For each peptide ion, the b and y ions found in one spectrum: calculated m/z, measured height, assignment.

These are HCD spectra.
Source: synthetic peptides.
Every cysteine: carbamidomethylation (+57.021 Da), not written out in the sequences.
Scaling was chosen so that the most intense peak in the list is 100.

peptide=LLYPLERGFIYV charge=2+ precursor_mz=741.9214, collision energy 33
118.086  3 [y_1]
227.175  43 [b_2]
281.150  23 [y_2]
390.239  2 [b_3]
547.306  5 [y_9^2]
628.837  3 [y_10^2]
754.425  4 [y_6]
883.467  5 [y_7]
885.519  1 [b_7]
942.541  1 [b_8]
996.551  9 [y_8]
1089.609  10 [b_9]
1093.604  100 [y_9]
1202.693  14 [b_10]
1256.667  28 [y_10]
1365.757  1 [b_11]
1369.751  2 [y_11]

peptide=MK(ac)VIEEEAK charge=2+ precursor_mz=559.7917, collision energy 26
147.113  6 [y_1]
218.150  14 [y_2]
302.153  81 [b_2]
347.193  6 [y_3]
401.222  33 [b_3]
476.235  8 [y_4]
494.271  19 [y_8^2]
514.306  5 [b_4]
605.278  18 [y_5]
643.348  2 [b_5]
718.362  52 [y_6]
772.391  2 [b_6]
817.430  100 [y_7]
987.536  13 [y_8]

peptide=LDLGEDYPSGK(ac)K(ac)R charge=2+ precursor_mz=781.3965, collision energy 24
175.119  3 [y_1]
229.118  6 [b_2]
342.202  4 [b_3]
345.224  5 [y_2]
378.722  1 [y_6^2]
399.224  3 [b_4]
460.253  3 [y_7^2]
528.266  6 [b_5]
572.352  6 [y_4]
582.288  2 [y_9^2]
610.799  4 [y_10^2]
643.293  9 [b_6]
659.383  7 [y_5]
667.341  20 [y_11^2]
724.854  2 [y_12^2]
756.436  100 [y_6]
806.357  20 [b_7]
919.500  22 [y_7]
1034.526  23 [y_8]
1163.569  7 [y_9]
1220.591  16 [y_10]
1333.675  2 [y_11]
1387.674  2 [b_12]
1448.702  1 [y_12]

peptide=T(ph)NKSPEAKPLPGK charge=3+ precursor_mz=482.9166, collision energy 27
147.113  11 [y_1]
204.134  5 [y_2]
256.166  14 [y_5^2]
301.187  48 [y_3]
320.213  6 [y_6^2]
355.732  45 [y_7^2]
414.271  4 [y_4]
468.779  16 [y_9^2]
511.324  100 [y_5]
512.295  50 [y_10^2]
576.343  20 [y_11^2]
633.364  16 [y_12^2]
639.419  6 [y_6]
710.456  6 [y_7]
936.551  12 [y_9]

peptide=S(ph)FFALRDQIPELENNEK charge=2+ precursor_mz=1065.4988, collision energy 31
147.113  11 [y_1]
276.155  9 [y_2]
390.198  16 [y_3]
504.241  30 [y_4]
633.284  22 [y_5]
746.368  16 [y_6]
834.931  12 [y_14^2]
908.465  14 [y_15^2]
972.463  100 [y_8]
982.000  31 [y_16^2]
1085.547  8 [y_9]
1158.534  36 [b_9]
1497.714  8 [b_12]

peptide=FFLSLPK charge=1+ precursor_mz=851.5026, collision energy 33
147.113  9 [y_1]
244.166  100 [y_2]
295.144  66 [b_2]
357.250  17 [y_3]
408.228  27 [b_3]
444.282  17 [y_4]
495.260  37 [b_4]
557.366  9 [y_5]
608.344  6 [b_5]
704.434  2 [y_6]